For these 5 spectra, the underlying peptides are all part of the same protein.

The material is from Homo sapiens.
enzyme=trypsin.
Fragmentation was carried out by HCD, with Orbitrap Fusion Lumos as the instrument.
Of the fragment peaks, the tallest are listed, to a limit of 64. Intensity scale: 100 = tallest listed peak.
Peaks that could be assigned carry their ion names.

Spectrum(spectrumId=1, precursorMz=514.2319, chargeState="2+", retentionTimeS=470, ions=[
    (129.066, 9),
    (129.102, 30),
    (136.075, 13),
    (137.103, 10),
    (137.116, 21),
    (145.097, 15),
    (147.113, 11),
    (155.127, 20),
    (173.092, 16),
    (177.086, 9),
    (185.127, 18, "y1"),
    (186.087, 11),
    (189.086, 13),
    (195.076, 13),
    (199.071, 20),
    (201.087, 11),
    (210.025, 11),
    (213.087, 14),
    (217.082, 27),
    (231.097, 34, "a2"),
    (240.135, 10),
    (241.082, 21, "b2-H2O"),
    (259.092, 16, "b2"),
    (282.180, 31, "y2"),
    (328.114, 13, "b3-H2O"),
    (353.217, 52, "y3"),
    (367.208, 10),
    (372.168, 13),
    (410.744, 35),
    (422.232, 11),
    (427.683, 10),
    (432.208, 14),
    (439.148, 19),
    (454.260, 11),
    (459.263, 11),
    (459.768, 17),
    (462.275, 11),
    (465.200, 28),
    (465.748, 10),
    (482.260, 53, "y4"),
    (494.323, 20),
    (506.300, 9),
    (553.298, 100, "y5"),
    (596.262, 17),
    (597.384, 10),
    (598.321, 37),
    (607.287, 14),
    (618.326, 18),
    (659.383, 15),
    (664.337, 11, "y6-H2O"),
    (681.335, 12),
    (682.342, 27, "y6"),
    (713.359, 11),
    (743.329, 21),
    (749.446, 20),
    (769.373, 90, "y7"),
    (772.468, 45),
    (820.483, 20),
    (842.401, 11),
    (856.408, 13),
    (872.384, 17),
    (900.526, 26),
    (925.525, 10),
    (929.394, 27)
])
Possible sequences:
- EESEAEAPR(+10) (confidence 0.99)

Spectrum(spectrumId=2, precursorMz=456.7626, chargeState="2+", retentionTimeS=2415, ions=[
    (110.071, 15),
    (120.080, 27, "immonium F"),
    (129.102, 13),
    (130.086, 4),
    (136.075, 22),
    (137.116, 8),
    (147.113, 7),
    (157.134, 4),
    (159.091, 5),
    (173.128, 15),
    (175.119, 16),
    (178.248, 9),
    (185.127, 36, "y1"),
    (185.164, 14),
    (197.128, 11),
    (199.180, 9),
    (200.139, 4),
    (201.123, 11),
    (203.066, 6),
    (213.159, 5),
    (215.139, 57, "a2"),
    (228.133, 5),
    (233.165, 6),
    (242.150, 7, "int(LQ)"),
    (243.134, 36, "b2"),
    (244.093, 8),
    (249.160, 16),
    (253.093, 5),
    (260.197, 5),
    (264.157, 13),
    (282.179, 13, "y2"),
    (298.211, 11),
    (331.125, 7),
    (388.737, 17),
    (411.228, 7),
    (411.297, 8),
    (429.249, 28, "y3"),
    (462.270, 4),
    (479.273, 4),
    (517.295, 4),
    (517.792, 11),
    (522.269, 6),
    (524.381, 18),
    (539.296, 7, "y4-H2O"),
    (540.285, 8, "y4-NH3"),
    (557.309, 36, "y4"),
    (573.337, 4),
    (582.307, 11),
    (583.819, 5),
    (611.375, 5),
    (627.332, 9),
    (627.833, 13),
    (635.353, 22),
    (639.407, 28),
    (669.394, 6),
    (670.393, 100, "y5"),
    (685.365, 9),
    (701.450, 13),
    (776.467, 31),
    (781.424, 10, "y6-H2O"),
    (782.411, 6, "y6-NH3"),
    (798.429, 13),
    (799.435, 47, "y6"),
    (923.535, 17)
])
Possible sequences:
- LELQFPR(+10) (confidence 0.99)

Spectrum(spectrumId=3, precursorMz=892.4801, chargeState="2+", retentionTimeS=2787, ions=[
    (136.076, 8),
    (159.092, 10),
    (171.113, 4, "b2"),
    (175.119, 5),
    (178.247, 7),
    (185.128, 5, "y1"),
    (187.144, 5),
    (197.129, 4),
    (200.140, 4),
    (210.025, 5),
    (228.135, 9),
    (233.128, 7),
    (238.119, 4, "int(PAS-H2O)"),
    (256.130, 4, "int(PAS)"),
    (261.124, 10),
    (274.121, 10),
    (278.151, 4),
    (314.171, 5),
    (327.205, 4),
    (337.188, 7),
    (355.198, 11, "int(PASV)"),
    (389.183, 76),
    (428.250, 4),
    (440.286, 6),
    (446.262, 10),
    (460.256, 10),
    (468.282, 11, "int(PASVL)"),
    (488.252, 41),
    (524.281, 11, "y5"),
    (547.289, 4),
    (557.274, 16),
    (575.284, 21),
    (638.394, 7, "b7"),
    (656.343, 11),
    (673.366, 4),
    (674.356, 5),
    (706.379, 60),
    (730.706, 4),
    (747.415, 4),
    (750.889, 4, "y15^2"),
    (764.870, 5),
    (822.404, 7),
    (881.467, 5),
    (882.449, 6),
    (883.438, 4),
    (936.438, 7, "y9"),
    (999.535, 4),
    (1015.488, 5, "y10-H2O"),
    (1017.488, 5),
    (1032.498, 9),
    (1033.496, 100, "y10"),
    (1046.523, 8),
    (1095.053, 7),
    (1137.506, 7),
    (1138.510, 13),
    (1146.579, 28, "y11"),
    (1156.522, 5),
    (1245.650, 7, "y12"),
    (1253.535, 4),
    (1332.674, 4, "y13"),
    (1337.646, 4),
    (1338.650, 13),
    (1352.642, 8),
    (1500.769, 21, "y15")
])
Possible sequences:
- VAIPASVLPGPEEPGGQR(+10) (confidence 0.99)

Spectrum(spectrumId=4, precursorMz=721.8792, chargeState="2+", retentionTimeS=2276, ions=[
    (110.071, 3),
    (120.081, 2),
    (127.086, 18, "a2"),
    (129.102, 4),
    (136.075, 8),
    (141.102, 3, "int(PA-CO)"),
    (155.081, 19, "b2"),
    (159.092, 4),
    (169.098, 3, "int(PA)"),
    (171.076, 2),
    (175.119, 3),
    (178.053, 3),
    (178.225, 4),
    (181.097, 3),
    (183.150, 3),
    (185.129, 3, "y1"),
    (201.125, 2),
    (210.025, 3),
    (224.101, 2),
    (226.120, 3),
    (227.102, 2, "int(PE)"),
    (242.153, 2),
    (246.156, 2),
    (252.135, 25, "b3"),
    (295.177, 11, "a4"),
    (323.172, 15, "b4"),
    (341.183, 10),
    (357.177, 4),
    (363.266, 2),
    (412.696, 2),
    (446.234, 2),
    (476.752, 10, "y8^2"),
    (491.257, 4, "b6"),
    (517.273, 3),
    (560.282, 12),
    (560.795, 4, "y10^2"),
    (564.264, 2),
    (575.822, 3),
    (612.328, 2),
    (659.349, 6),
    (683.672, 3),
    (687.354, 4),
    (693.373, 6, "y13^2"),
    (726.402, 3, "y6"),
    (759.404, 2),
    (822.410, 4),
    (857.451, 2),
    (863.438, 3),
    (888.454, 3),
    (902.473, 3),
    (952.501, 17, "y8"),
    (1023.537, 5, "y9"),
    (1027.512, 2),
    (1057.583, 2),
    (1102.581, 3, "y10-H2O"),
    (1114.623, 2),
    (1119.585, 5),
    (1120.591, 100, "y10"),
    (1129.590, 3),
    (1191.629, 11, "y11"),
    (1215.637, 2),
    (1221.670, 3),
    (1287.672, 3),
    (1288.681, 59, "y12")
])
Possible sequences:
- GPPAPAPEVEELAR(+10) (confidence 0.99)

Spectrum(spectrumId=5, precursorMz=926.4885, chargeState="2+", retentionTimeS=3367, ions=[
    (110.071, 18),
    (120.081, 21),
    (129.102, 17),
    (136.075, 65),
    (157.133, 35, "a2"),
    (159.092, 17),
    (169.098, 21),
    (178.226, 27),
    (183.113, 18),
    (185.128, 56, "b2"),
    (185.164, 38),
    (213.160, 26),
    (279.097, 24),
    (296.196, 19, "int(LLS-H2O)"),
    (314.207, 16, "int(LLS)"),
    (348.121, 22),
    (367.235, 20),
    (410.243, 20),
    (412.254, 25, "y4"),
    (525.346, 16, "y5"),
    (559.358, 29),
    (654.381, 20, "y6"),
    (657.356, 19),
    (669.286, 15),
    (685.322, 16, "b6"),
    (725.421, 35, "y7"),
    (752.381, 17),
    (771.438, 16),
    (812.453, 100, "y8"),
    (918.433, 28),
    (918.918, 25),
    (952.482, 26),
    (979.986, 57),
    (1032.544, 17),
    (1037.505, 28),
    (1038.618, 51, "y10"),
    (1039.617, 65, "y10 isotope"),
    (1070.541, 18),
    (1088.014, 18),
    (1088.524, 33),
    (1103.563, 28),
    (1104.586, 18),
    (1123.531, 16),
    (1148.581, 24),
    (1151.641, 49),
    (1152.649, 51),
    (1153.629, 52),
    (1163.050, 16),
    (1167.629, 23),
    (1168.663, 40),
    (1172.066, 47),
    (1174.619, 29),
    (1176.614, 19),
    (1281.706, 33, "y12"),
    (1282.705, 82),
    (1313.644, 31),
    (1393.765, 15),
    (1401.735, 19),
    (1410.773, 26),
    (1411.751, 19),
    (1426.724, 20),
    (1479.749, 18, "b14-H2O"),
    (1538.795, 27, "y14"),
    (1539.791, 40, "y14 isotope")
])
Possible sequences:
- ALEEQNELLSAELGGLR(+10) (confidence 0.99)

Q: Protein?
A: Nestin (NES, P48681).